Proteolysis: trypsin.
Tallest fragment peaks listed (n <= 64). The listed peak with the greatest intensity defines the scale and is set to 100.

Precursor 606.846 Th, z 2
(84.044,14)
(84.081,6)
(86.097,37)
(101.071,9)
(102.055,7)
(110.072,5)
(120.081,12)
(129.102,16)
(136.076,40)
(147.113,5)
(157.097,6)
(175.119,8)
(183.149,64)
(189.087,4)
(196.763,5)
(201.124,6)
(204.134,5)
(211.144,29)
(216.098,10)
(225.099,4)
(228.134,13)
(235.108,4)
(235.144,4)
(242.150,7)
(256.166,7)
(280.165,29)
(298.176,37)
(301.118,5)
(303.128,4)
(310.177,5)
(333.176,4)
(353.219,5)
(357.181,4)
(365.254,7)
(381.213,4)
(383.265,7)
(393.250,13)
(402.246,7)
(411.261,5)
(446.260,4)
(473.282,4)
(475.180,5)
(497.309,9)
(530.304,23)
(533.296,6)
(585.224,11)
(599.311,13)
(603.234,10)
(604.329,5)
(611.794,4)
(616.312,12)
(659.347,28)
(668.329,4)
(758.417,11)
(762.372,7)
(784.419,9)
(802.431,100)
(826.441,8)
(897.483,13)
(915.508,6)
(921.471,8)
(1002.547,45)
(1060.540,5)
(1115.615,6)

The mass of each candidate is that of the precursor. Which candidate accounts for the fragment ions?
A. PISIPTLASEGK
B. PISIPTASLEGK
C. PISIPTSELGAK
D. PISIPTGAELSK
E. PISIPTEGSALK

B
b and y ions with a match: 11 for A, 13 for B, 9 for C, 9 for D and 9 for E.

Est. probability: 99%
Peak annotations: immonium E-H2O = 84.044, immonium K-NH3 = 84.081, immonium L/I = 86.097, immonium E = 102.055, y1-H2O = 129.102, y1 = 147.113, a2 = 183.149, internal IS = 201.124, y2 = 204.134, b2 = 211.144, b3-H2O = 280.165, b3 = 298.176, y3 = 333.176, a4 = 383.265, b4-H2O = 393.250, b4 = 411.261, y4 = 446.260, y5 = 533.296, y6 = 604.329, y8-H2O = 784.419, y8 = 802.431, y9 = 915.508, y10 = 1002.547, y11 = 1115.615
Probable second peptide in the scan: KIMGDAPIAYVEGAGGIR (3+), giving y1 = 175.119, y4 = 402.246, y5 = 473.282, y6 = 530.304, b6 = 616.312, y7 = 659.347, y8 = 758.417, b9 = 897.483, y9 = 921.471